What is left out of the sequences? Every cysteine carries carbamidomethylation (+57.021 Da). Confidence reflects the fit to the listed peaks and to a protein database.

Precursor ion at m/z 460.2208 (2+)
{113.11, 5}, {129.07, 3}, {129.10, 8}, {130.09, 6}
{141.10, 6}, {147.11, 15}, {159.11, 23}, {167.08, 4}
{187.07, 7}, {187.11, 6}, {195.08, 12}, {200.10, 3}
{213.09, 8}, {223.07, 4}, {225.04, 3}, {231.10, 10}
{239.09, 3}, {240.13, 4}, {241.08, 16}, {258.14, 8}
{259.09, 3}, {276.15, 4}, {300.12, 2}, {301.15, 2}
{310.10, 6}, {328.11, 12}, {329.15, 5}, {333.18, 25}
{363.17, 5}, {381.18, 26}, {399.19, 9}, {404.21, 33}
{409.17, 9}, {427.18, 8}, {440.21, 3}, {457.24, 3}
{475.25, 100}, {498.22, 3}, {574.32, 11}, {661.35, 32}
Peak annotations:
ion	m/z
int(AG)	129.07
y1-H2O	129.10
y1-NH3	130.09
y1	147.11
int(SV-CO)	159.11
int(GE)	187.07
int(SV)	187.11
int(AAG)	200.10
a2	231.10
b2-H2O	241.08
y2-H2O	258.14
b2	259.09
y2	276.15
b3-H2O	328.11
int(AAGE)	329.15
y3	333.18
y4	404.21
b4-H2O	427.18
y5-H2O	457.24
y5	475.25
b5-H2O	498.22
y6	574.32
y7	661.35
Peptide matches: {"EESVAAGEK": "99%"}
Modified residues: none
Formula: C37H62N10O17
Calculated mass: 918.4294 Da
Explained intensity: 76%
Precursor neutral mass: 918.427 Da
Stretches of unproven order: none

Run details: The sample was sourced from Homo sapiens. Fragmentation used: HCD.